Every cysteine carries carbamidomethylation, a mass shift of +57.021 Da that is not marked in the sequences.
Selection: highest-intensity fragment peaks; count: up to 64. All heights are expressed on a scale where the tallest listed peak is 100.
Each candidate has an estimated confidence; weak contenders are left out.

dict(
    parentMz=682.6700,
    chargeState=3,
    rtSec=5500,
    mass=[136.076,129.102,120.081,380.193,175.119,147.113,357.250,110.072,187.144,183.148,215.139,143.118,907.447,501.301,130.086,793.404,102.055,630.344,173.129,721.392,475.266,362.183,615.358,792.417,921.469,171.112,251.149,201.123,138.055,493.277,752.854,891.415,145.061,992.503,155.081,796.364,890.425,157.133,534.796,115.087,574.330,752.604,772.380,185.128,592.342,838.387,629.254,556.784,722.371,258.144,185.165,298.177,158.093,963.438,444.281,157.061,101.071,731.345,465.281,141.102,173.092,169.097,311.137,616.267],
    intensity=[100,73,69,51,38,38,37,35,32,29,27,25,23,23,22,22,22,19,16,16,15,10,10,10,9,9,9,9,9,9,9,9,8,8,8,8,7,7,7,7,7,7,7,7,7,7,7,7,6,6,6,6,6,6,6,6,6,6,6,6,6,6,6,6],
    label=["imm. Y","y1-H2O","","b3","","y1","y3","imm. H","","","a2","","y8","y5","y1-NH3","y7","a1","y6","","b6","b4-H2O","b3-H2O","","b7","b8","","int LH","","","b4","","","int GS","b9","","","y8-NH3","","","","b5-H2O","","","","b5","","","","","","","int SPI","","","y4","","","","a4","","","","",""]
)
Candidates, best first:
* ELHIVEAEAM(ox)NYEGSPIK | secure, 99%
Mods: oxidation on M10; Calculated mass: 2044.9776 Da; Matched intensity: 60%; Backbone bonds with an ion: 14 of 17; Measured neutral mass: 2044.988 Da

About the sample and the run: Organism(s): Homo sapiens. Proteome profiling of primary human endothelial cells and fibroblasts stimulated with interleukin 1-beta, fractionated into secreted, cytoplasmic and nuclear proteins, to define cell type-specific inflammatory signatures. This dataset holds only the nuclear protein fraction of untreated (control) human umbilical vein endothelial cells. Experimental condition: strain: primary human umbilical vein endothelial cells (HUVEC); material: cells; extract: nuclear protein fraction; treatment: untreated control; method: Q Exactive, data-dependent label-free. For these spectra the fragmentation method was HCD.